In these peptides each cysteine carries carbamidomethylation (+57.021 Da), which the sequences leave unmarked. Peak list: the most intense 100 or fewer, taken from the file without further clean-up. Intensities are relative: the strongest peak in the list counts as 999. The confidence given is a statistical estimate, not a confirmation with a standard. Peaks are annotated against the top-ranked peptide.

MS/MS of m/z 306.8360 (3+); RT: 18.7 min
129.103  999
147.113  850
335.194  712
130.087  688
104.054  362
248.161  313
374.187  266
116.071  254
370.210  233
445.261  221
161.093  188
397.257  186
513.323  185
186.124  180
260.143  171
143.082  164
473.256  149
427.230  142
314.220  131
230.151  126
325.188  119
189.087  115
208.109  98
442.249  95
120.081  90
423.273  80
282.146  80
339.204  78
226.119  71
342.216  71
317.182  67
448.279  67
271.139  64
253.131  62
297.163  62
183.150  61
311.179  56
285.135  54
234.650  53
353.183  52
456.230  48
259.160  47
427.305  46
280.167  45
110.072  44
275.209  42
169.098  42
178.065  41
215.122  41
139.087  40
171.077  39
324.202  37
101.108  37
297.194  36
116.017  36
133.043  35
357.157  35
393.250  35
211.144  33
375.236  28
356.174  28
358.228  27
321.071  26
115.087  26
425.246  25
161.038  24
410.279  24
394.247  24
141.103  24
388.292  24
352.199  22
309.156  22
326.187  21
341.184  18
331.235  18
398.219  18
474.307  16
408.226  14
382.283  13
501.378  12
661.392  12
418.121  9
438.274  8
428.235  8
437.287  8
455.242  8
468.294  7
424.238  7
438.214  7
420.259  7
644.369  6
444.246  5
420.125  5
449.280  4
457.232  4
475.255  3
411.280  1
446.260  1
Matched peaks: y1 at 147.11, y2 at 275.21, y3 at 388.29, y4 at 501.38, b2 at 321.07, b3 at 418.12, y1-H2O at 129.10, y1-NH3 at 130.09, a1 at 133.04, imm. K at 101.11
Candidate: CCPLIKK (confidence 0.99)
Molecular formula: C39H71N11O10S2 | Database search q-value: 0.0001 | Precursor neutral mass: 917.486 Da | Order not fixed by the main ion series: none
Likely co-fragmented peptide: MKNVISTK, 3+, precursor 307.51. Ions: y2 at 248.16, b2 at 260.14, y3 at 335.19, b3 at 374.19, y4 at 448.28, b4 at 473.26, y6 at 661.39

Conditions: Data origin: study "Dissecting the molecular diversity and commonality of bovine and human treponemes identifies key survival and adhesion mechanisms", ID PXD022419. Recorded for this sample: material: cell pellet. Digestion protease: trypsin. What were the spectra measured on? Q Exactive.